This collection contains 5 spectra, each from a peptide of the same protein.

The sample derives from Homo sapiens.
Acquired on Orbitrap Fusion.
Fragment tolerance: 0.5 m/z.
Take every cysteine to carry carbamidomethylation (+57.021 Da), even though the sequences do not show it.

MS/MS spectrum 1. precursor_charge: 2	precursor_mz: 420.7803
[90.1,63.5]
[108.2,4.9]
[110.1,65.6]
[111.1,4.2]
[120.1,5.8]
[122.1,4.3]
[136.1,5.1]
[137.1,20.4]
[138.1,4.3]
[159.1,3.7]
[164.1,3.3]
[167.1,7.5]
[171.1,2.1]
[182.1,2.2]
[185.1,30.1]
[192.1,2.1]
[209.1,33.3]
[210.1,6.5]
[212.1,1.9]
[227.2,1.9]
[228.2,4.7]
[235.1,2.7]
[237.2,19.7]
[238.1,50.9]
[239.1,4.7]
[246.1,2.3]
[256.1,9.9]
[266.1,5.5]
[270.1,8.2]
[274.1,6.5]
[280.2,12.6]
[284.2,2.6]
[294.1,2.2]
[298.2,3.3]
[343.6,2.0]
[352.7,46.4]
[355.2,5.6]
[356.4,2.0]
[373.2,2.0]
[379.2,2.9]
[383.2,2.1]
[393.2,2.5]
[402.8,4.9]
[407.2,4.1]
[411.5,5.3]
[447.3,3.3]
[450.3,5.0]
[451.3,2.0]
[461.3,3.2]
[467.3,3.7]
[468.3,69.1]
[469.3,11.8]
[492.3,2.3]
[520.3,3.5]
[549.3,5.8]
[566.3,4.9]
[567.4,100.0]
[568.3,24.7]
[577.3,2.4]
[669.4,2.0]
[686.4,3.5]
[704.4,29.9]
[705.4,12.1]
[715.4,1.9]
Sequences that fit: {"K(+8.01)HVGLLR(+10.01)": 0.99}
Peaks accounted for:
[90.1,63.5] = ?
[108.2,4.9] = ?
[110.1,65.6] = imm. H
[111.1,4.2] = ?
[120.1,5.8] = ?
[122.1,4.3] = ?
[136.1,5.1] = ?
[137.1,20.4] = ?
[138.1,4.3] = ?
[159.1,3.7] = ?
[164.1,3.3] = ?
[167.1,7.5] = y1-H2O
[171.1,2.1] = ?
[182.1,2.2] = ?
[185.1,30.1] = y1
[192.1,2.1] = ?
[209.1,33.3] = ?
[210.1,6.5] = ?
[212.1,1.9] = ?
[227.2,1.9] = ?
[228.2,4.7] = ?
[235.1,2.7] = ?
[237.2,19.7] = ?
[238.1,50.9] = ?
[239.1,4.7] = ?
[246.1,2.3] = a2
[256.1,9.9] = b2-H2O
[266.1,5.5] = ?
[270.1,8.2] = ?
[274.1,6.5] = b2
[280.2,12.6] = y2-H2O
[284.2,2.6] = ?
[294.1,2.2] = ?
[298.2,3.3] = y2
[343.6,2.0] = ?
[352.7,46.4] = y6++
[355.2,5.6] = b3-H2O
[356.4,2.0] = ?
[373.2,2.0] = b3
[379.2,2.9] = ?
[383.2,2.1] = ?
[393.2,2.5] = y3-H2O
[402.8,4.9] = ?
[407.2,4.1] = ?
[411.5,5.3] = ?
[447.3,3.3] = ?
[450.3,5.0] = y4-H2O
[451.3,2.0] = ?
[461.3,3.2] = ?
[467.3,3.7] = ?
[468.3,69.1] = y4
[469.3,11.8] = y4 isotope
[492.3,2.3] = ?
[520.3,3.5] = ?
[549.3,5.8] = ?
[566.3,4.9] = ?
[567.4,100.0] = y5
[568.3,24.7] = y5 isotope
[577.3,2.4] = ?
[669.4,2.0] = ?
[686.4,3.5] = y6-H2O
[704.4,29.9] = y6
[705.4,12.1] = y6 isotope
[715.4,1.9] = ?

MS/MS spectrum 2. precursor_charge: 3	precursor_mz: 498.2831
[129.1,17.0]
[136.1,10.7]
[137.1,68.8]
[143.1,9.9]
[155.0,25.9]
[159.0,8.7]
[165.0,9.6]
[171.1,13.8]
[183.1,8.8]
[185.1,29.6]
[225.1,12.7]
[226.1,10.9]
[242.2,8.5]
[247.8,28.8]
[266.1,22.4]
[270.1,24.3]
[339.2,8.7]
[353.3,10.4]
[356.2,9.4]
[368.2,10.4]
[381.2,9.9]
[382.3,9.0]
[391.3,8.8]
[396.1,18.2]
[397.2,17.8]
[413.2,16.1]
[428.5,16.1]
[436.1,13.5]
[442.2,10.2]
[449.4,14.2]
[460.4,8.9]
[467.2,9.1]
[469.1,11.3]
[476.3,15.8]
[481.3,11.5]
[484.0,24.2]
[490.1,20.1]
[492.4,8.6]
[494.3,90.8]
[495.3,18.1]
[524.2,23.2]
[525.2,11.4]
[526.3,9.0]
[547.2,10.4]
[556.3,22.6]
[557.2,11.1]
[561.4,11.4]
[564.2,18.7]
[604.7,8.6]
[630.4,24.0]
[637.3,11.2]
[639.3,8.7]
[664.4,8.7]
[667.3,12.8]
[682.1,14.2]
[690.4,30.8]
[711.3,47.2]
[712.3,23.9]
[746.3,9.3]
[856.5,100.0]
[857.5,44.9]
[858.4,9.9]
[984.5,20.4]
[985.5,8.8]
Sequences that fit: {"LGNSHQPEK(+8.01)PLVR(+10.01)": 0.99}
Peaks accounted for:
[129.1,17.0] = ?
[136.1,10.7] = ?
[137.1,68.8] = ?
[143.1,9.9] = ?
[155.0,25.9] = ?
[159.0,8.7] = ?
[165.0,9.6] = ?
[171.1,13.8] = b2
[183.1,8.8] = ?
[185.1,29.6] = y1
[225.1,12.7] = ?
[226.1,10.9] = ?
[242.2,8.5] = ?
[247.8,28.8] = ?
[266.1,22.4] = y2-H2O
[270.1,24.3] = ?
[339.2,8.7] = ?
[353.3,10.4] = ?
[356.2,9.4] = ?
[368.2,10.4] = ?
[381.2,9.9] = ?
[382.3,9.0] = ?
[391.3,8.8] = ?
[396.1,18.2] = ?
[397.2,17.8] = y3
[413.2,16.1] = ?
[428.5,16.1] = ?
[436.1,13.5] = ?
[442.2,10.2] = ?
[449.4,14.2] = ?
[460.4,8.9] = ?
[467.2,9.1] = ?
[469.1,11.3] = ?
[476.3,15.8] = y4-H2O
[481.3,11.5] = ?
[484.0,24.2] = ?
[490.1,20.1] = ?
[492.4,8.6] = ?
[494.3,90.8] = y4
[495.3,18.1] = y4 isotope
[524.2,23.2] = ?
[525.2,11.4] = ?
[526.3,9.0] = ?
[547.2,10.4] = ?
[556.3,22.6] = ?
[557.2,11.1] = ?
[561.4,11.4] = y9++
[564.2,18.7] = ?
[604.7,8.6] = ?
[630.4,24.0] = y5
[637.3,11.2] = b6
[639.3,8.7] = ?
[664.4,8.7] = ?
[667.3,12.8] = ?
[682.1,14.2] = ?
[690.4,30.8] = y12++
[711.3,47.2] = ?
[712.3,23.9] = ?
[746.3,9.3] = ?
[856.5,100.0] = y7
[857.5,44.9] = y7 isotope
[858.4,9.9] = ?
[984.5,20.4] = y8
[985.5,8.8] = y8 isotope

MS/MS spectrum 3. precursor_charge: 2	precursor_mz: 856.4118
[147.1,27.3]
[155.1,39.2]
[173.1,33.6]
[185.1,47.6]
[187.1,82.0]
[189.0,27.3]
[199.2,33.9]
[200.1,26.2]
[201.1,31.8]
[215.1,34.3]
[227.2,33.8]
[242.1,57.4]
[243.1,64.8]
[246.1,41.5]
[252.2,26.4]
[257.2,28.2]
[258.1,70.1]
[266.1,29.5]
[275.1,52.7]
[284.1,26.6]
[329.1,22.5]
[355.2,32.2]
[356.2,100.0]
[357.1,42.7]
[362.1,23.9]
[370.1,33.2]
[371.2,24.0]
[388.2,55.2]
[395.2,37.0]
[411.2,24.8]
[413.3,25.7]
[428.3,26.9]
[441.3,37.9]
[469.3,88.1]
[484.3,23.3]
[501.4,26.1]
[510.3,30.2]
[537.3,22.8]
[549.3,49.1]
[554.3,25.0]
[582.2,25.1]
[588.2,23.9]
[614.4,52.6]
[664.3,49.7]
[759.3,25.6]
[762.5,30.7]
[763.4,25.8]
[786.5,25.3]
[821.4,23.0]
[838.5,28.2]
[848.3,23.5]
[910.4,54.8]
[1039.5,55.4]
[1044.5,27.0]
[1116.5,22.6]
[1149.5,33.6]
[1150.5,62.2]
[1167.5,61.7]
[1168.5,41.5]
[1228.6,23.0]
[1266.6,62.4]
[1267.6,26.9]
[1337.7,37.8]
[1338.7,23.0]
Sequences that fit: {"GMGEAVQEFVDK(+8.01)EEK(+8.01)": 0.99}
Peaks accounted for:
[147.1,27.3] = ?
[155.1,39.2] = y1
[173.1,33.6] = ?
[185.1,47.6] = ?
[187.1,82.0] = ?
[189.0,27.3] = b2
[199.2,33.9] = ?
[200.1,26.2] = ?
[201.1,31.8] = ?
[215.1,34.3] = ?
[227.2,33.8] = ?
[242.1,57.4] = ?
[243.1,64.8] = ?
[246.1,41.5] = b3
[252.2,26.4] = ?
[257.2,28.2] = ?
[258.1,70.1] = ?
[266.1,29.5] = y2-H2O
[275.1,52.7] = ?
[284.1,26.6] = y2
[329.1,22.5] = ?
[355.2,32.2] = ?
[356.2,100.0] = ?
[357.1,42.7] = ?
[362.1,23.9] = ?
[370.1,33.2] = ?
[371.2,24.0] = ?
[388.2,55.2] = ?
[395.2,37.0] = ?
[411.2,24.8] = ?
[413.3,25.7] = y3
[428.3,26.9] = b5-H2O
[441.3,37.9] = ?
[469.3,88.1] = ?
[484.3,23.3] = ?
[501.4,26.1] = ?
[510.3,30.2] = ?
[537.3,22.8] = ?
[549.3,49.1] = y4
[554.3,25.0] = ?
[582.2,25.1] = ?
[588.2,23.9] = ?
[614.4,52.6] = ?
[664.3,49.7] = y5
[759.3,25.6] = ?
[762.5,30.7] = y13++
[763.4,25.8] = y6
[786.5,25.3] = ?
[821.4,23.0] = ?
[838.5,28.2] = ?
[848.3,23.5] = ?
[910.4,54.8] = y7
[1039.5,55.4] = y8
[1044.5,27.0] = ?
[1116.5,22.6] = ?
[1149.5,33.6] = ?
[1150.5,62.2] = ?
[1167.5,61.7] = y9
[1168.5,41.5] = y9 isotope
[1228.6,23.0] = ?
[1266.6,62.4] = y10
[1267.6,26.9] = y10 isotope
[1337.7,37.8] = y11
[1338.7,23.0] = y11 isotope

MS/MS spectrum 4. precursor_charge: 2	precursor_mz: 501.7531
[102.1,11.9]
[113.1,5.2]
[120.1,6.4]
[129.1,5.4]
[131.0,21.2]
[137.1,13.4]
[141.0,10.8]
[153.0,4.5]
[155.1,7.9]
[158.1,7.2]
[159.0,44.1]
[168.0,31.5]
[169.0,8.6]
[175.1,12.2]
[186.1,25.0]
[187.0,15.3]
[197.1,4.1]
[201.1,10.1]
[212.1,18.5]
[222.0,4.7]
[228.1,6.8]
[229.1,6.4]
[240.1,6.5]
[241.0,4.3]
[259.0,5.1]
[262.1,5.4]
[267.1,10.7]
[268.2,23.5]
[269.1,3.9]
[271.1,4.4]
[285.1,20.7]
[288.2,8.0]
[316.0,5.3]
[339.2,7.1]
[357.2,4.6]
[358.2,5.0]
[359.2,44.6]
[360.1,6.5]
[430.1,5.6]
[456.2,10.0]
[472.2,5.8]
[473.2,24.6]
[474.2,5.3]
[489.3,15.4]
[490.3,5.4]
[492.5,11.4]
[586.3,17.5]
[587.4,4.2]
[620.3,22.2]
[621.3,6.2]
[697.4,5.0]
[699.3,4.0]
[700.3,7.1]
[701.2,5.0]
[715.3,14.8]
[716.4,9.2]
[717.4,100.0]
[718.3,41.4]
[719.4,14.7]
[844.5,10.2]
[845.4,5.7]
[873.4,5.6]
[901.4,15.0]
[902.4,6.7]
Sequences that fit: {"TGEEINFGK(+8.01)": 0.99}
Peaks accounted for:
[102.1,11.9] = ?
[113.1,5.2] = ?
[120.1,6.4] = imm. F
[129.1,5.4] = ?
[131.0,21.2] = a2
[137.1,13.4] = y1-H2O
[141.0,10.8] = b2-H2O
[153.0,4.5] = ?
[155.1,7.9] = y1
[158.1,7.2] = ?
[159.0,44.1] = b2
[168.0,31.5] = ?
[169.0,8.6] = ?
[175.1,12.2] = ?
[186.1,25.0] = ?
[187.0,15.3] = ?
[197.1,4.1] = ?
[201.1,10.1] = ?
[212.1,18.5] = y2
[222.0,4.7] = ?
[228.1,6.8] = ?
[229.1,6.4] = ?
[240.1,6.5] = ?
[241.0,4.3] = ?
[259.0,5.1] = ?
[262.1,5.4] = ?
[267.1,10.7] = ?
[268.2,23.5] = ?
[269.1,3.9] = ?
[271.1,4.4] = ?
[285.1,20.7] = ?
[288.2,8.0] = b3
[316.0,5.3] = ?
[339.2,7.1] = ?
[357.2,4.6] = ?
[358.2,5.0] = y6++
[359.2,44.6] = y3
[360.1,6.5] = y3 isotope
[430.1,5.6] = ?
[456.2,10.0] = y4-NH3
[472.2,5.8] = ?
[473.2,24.6] = y4
[474.2,5.3] = y4 isotope
[489.3,15.4] = ?
[490.3,5.4] = ?
[492.5,11.4] = p-H2O++
[586.3,17.5] = y5
[587.4,4.2] = y5 isotope
[620.3,22.2] = ?
[621.3,6.2] = ?
[697.4,5.0] = y6-H2O
[699.3,4.0] = ?
[700.3,7.1] = ?
[701.2,5.0] = ?
[715.3,14.8] = y6
[716.4,9.2] = ?
[717.4,100.0] = ?
[718.3,41.4] = ?
[719.4,14.7] = ?
[844.5,10.2] = y7
[845.4,5.7] = y7 isotope
[873.4,5.6] = ?
[901.4,15.0] = y8
[902.4,6.7] = y8 isotope

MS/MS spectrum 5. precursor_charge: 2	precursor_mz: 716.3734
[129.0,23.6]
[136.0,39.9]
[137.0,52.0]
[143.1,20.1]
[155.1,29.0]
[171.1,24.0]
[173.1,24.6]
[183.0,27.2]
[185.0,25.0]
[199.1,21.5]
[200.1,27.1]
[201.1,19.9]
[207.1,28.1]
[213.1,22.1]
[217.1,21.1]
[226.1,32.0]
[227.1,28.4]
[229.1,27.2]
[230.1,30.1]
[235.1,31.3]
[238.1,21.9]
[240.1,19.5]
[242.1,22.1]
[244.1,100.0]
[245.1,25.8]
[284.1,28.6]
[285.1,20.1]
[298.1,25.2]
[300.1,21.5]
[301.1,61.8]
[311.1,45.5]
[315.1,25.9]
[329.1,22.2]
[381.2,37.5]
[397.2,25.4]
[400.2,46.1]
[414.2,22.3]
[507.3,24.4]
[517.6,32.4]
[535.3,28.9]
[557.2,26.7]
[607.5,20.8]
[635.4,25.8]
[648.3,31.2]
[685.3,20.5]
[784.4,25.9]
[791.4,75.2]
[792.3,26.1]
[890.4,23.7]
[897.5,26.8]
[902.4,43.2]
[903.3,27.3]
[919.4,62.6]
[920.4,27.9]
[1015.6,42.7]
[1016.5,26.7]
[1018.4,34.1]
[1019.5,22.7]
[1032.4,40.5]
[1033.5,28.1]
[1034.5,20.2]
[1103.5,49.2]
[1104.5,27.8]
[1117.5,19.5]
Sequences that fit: {"VTQAIQSFCLEK(+8.01)": 0.99}
Peaks accounted for:
[129.0,23.6] = ?
[136.0,39.9] = ?
[137.0,52.0] = y1-H2O
[143.1,20.1] = ?
[155.1,29.0] = y1
[171.1,24.0] = ?
[173.1,24.6] = a2
[183.0,27.2] = b2-H2O
[185.0,25.0] = ?
[199.1,21.5] = ?
[200.1,27.1] = ?
[201.1,19.9] = b2
[207.1,28.1] = ?
[213.1,22.1] = ?
[217.1,21.1] = ?
[226.1,32.0] = ?
[227.1,28.4] = ?
[229.1,27.2] = ?
[230.1,30.1] = ?
[235.1,31.3] = ?
[238.1,21.9] = ?
[240.1,19.5] = ?
[242.1,22.1] = ?
[244.1,100.0] = ?
[245.1,25.8] = ?
[284.1,28.6] = y2
[285.1,20.1] = ?
[298.1,25.2] = ?
[300.1,21.5] = ?
[301.1,61.8] = a3
[311.1,45.5] = b3-H2O
[315.1,25.9] = ?
[329.1,22.2] = b3
[381.2,37.5] = ?
[397.2,25.4] = y3
[400.2,46.1] = b4
[414.2,22.3] = ?
[507.3,24.4] = ?
[517.6,32.4] = ?
[535.3,28.9] = ?
[557.2,26.7] = y4
[607.5,20.8] = ?
[635.4,25.8] = ?
[648.3,31.2] = ?
[685.3,20.5] = ?
[784.4,25.9] = ?
[791.4,75.2] = y6
[792.3,26.1] = y6 isotope
[890.4,23.7] = ?
[897.5,26.8] = ?
[902.4,43.2] = ?
[903.3,27.3] = ?
[919.4,62.6] = y7
[920.4,27.9] = y7 isotope
[1015.6,42.7] = ?
[1016.5,26.7] = ?
[1018.4,34.1] = b9-NH3
[1019.5,22.7] = b9-NH3 isotope
[1032.4,40.5] = y8
[1033.5,28.1] = y8 isotope
[1034.5,20.2] = ?
[1103.5,49.2] = y9
[1104.5,27.8] = y9 isotope
[1117.5,19.5] = ?

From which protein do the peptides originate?
Double-strand break repair protein MRE11 (MRE11, P49959).

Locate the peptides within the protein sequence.
KHVGLLR (282-288), VTQAIQSFCLEK (328-339), LGNSHQPEKPLVR (352-364), TGEEINFGK (408-416), GMGEAVQEFVDKEEK (453-467).

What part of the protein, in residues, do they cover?
The covered part amounts to 56 of 708 residues (8%).